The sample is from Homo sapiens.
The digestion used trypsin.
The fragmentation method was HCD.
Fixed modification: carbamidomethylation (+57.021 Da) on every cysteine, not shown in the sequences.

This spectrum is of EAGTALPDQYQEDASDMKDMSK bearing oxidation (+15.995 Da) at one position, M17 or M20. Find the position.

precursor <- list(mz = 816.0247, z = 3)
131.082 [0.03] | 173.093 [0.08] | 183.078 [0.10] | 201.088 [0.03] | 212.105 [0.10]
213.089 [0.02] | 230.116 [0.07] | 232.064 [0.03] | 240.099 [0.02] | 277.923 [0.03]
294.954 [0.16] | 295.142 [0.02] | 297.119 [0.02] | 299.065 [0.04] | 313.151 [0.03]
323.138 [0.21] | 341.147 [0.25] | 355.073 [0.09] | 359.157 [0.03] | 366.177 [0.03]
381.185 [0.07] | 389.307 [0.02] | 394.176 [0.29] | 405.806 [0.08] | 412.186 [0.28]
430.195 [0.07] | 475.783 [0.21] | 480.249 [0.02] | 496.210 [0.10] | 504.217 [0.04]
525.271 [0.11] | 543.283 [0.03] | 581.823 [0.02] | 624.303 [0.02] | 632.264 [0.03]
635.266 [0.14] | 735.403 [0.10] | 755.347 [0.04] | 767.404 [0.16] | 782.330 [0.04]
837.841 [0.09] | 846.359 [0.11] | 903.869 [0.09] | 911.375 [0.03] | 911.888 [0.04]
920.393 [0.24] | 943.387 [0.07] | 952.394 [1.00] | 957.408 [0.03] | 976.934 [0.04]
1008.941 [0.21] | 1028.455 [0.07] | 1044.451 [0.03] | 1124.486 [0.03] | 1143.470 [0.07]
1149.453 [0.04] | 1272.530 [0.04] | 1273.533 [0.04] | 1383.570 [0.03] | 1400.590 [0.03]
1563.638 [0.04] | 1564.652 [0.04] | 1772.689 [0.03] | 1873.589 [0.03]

y3 at 381.185, y4 at 496.210 and y5 at 624.303 can be explained by M20 but not by M17. Site assignment: M20 (EAGTALPDQYQEDASDMKDM(ox)SK).

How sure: 99%
Peak assignments: 173.093 -> a2; 183.078 -> b2-18; 201.088 -> b2; 213.089 -> int. PD; 230.116 -> a3; 240.099 -> b3-18; 341.147 -> b4-18; 359.157 -> b4; 381.185 -> y3; 412.186 -> b5-18; 430.195 -> b5; 496.210 -> y4; 525.271 -> b6-18; 543.283 -> b6; 624.303 -> y5; 755.347 -> b8; 782.330 -> y13^2; 837.841 -> y14-17^2; 846.359 -> y14^2; 903.869 -> y15^2; 920.393 -> y16-64^2; 943.387 -> y16-18^2; 952.394 -> y16^2; 957.408 -> y8; 976.934 -> y17-64^2; 1008.941 -> y17^2; 1028.455 -> y9; 1044.451 -> y18^2; 1143.470 -> y10; 1272.530 -> y11; 1273.533 -> y11+i; 1383.570 -> y12-17; 1400.590 -> y12; 1563.638 -> y13; 1564.652 -> y13+i